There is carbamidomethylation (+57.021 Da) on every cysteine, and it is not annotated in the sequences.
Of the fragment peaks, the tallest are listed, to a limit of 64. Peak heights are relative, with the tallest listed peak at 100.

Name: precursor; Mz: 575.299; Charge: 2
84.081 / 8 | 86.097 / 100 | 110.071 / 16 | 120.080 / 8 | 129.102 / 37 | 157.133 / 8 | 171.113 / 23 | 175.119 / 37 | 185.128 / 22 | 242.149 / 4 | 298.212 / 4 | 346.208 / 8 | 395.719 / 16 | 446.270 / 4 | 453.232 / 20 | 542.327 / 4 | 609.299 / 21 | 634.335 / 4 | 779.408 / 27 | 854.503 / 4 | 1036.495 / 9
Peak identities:
* 175.119 = y1 +R
* 609.299 = y5
* 779.408 = y7 +GL
* 1036.495 = y10 +GAE
* 171.113 = b2 +LG
* 242.149 = b3 +A
* 86.097 = Imm-L/I
* 120.080 = Imm-F
Proposed sequence: LGAEGLFSAER
Confidence: 99%
Mods: none; Elemental formula: C50H80N14O17; Explained intensity: 60%; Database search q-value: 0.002; Protein: Exodeoxyribonuclease 7 large subunit (xseA, Q88P26); Stretches of unproven order: G5-L6, F7-E10

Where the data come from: Derived from Pseudomonas putida KT2440. Recorded for this sample: strain: PaW85 (KT2440 isogenic); material: whole cells; genotype: truA deletion; medium: M9 glucose + casamino acids; time: mid-log phase. Proteins were digested with trypsin. Instrument for these spectra: LTQ Orbitrap XL.